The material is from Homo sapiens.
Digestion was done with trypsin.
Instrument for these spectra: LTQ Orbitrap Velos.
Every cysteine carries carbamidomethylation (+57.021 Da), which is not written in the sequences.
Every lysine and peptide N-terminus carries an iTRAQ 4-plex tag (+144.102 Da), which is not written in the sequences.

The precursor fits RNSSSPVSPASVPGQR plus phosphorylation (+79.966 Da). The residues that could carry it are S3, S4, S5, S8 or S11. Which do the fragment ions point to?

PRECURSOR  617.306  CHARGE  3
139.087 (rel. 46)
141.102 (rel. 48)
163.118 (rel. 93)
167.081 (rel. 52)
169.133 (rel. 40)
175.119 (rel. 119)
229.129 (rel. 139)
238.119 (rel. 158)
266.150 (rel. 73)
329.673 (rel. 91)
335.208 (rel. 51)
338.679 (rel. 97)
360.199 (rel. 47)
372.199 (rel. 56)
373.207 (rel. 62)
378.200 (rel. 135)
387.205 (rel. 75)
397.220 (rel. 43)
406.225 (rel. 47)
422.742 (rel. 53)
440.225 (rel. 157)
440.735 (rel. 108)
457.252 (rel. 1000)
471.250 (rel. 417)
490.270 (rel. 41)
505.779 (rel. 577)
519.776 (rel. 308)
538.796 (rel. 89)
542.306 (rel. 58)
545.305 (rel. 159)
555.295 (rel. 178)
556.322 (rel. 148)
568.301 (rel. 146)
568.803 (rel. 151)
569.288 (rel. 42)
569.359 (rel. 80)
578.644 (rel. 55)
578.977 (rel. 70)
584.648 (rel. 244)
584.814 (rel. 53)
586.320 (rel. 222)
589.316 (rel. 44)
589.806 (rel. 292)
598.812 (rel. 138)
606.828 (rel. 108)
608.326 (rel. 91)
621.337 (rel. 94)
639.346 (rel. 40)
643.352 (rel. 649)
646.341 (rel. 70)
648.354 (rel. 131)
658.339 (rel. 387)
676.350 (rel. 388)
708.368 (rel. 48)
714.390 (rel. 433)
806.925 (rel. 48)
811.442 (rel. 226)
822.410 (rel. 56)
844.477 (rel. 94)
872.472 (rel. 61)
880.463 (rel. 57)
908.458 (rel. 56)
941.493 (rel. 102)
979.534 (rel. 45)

b5^2+ at 338.679, b6^2+ at 387.205 and b5 at 676.350: consistent with S8, not with S5. Looking at y6 at 643.352, y7 at 714.390 and y8 at 811.442, the match is with S8, not with S11. The ions b5^2+ at 338.679, b6^2+ at 387.205 and b5 at 676.350 fit S8 and not S4. The location is S8: RNSSSPVS(ph)PASVPGQR.

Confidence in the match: 0.99
Explained peaks: 175.119 [y1]; 360.199 [y3]; 457.252 [y4]; 229.129 [y4^2+]; 556.322 [y5]; 643.352 [y6]; 714.390 [y7]; 811.442 [y8]; 406.225 [y8^2+]; 589.316 [b4]; 676.350 [b5]; 338.679 [b5^2+]; 387.205 [b6^2+]; 872.472 [b7]; 440.225 [y4-NH3]; 397.220 [y8-H2O^2+]; 880.463 [y9-H3PO4]; 440.735 [y9-H3PO4^2+]; 979.534 [y10-H3PO4]; 490.270 [y10-H3PO4^2+]; 538.796 [y11-H3PO4^2+]; 658.339 [b5-H2O]; 329.673 [b5-H2O^2+]; 378.200 [b6-H2O^2+]; 941.493 [b8-H3PO4]; 471.250 [b8-H3PO4^2+]; 519.776 [b9-H3PO4^2+]; 555.295 [b10-H3PO4^2+]; 598.812 [b11-H3PO4^2+]; 648.354 [a5]; 844.477 [a7]; 584.648 [precursor-H3PO4^3+]